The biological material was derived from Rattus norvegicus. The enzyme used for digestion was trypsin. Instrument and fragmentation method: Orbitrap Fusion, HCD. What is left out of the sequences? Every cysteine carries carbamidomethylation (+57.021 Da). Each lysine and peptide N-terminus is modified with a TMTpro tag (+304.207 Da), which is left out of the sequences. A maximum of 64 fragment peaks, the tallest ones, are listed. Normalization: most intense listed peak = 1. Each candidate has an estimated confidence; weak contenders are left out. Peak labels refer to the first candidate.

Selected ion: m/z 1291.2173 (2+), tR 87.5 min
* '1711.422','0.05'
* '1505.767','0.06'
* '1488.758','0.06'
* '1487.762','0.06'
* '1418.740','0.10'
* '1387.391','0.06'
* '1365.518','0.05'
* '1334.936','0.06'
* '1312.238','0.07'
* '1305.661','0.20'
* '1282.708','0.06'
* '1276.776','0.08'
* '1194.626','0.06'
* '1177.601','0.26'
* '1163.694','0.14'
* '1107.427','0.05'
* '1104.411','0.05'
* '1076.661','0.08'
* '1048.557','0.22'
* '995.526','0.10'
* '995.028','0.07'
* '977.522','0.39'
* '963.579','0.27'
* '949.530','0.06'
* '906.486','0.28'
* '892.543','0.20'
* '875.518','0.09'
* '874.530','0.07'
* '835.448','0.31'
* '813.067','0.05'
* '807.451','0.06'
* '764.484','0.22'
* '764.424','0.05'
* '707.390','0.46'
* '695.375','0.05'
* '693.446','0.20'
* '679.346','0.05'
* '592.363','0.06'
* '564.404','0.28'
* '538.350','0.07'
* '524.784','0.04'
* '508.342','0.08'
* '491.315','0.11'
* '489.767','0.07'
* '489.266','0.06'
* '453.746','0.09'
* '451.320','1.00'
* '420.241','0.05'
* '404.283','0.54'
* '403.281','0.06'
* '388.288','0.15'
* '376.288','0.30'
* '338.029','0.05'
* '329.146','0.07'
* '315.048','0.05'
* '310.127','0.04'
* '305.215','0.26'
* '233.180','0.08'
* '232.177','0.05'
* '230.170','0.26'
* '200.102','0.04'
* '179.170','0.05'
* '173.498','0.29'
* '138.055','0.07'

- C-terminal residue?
  K, lysine.

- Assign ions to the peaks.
  451.320: y1 +K; 564.404: y2 +L; 693.446: y3 +E; 764.484: y4 +A; 892.543: y5 +Q; 963.579: y6 +A; 1076.661: y7 +L; 1163.694: y8 +S; 1276.776: y9 +L; 404.283: b1 +V; 491.315: b2 +S; 592.363: b3 +T; 707.390: b4 +D; 835.448: b5 +Q; 906.486: b6 +A; 977.522: b7 +A; 1048.557: b8 +A; 1177.601: b9 +E; 1305.661: b10 +Q; 1418.740: b11 +L; 1505.767: b12 +S; 874.530: y5-H2O; 875.518: y5-NH3; 1487.762: b12-H2O; 1488.758: b12-NH3; 376.288: a1; 807.451: a5; 949.530: a7; 1282.708: precursor-NH3(2+); 200.102: int. QA; 329.146: int. AEQ; 305.215: intact tag

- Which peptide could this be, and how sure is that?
  VSTDQAAAEQLSLAQAELK
Estimated confidence: high, 99%